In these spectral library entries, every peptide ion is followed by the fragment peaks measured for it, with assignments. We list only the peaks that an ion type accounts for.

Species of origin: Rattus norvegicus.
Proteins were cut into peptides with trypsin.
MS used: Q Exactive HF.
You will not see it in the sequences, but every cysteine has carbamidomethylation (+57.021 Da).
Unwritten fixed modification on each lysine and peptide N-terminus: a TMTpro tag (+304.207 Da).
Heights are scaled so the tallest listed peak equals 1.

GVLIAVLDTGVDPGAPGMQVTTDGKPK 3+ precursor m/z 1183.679
(155.081,0.068) = int PG
(226.119,0.052) = int PGA
(270.108,0.038) = int DPG
(305.214,0.057) = cleaved tag
(362.236,0.042) = b1
(373.171,0.041) = int DTGV
(414.180,0.081) = int PGMQ
(433.309,0.036) = a2
(451.320,0.036) = y1
(461.304,0.151) = b2
(513.249,0.053) = int PGMQV
(548.373,0.477) = y2
(574.388,0.296) = b3
(659.478,0.038) = a4
(687.472,0.460) = b4
(758.509,0.673) = b5
(829.581,0.032) = a6
(857.577,0.678) = b6
(970.662,0.284) = b7
(980.674,0.035) = y3
(1037.696,0.484) = y4
(1085.689,0.302) = b8
(1152.723,0.112) = y5
(1168.726,0.040) = b9-H2O
(1186.736,0.120) = b9
(1225.749,0.127) = b10-H2O
(1243.758,0.124) = b10
(1253.771,0.149) = y6
(1342.827,0.153) = b11
(1354.819,0.302) = y7
(1439.843,0.070) = b12-H2O
(1453.888,0.130) = y8
(1457.854,0.434) = b12
(1564.922,0.043) = y9-NH3
(1581.945,0.104) = y9
(1593.917,0.041) = b14-H2O
(1611.927,0.066) = b14
(1682.964,0.114) = b15
(1695.947,0.053) = y10-NH3
(1770.009,0.039) = y11
(1849.042,0.098) = y12-H2O
(1867.059,1.000) = y12
(1938.097,0.081) = y13
(1995.114,0.043) = y14
(2075.154,0.042) = y15-NH3
(2092.171,0.704) = y15
(2207.198,0.064) = y16
How sure: near certain, 99%